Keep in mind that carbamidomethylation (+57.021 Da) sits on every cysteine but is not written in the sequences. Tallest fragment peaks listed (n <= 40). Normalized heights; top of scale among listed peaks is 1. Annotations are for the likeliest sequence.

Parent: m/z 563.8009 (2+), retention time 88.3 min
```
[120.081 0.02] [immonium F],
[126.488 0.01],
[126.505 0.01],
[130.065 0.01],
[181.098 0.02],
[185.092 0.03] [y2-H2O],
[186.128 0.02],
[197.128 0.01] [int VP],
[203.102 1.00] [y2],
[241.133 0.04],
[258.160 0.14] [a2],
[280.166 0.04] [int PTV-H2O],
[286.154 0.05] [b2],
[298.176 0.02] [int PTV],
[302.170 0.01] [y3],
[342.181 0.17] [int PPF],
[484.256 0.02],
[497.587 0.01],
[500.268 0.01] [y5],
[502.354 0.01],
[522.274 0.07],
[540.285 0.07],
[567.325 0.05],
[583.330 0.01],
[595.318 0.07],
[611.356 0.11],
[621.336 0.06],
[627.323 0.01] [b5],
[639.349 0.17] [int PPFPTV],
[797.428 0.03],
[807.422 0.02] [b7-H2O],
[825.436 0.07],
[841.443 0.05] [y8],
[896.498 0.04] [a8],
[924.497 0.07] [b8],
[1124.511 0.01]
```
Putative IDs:
#1 WVPPFPTVPS (more likely than not, 75%)
Measured neutral mass: 1125.587 Da

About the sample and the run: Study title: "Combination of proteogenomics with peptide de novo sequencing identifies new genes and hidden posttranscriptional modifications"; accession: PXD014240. The sample under study is from Sordaria macrospora. Protease used: trypsin.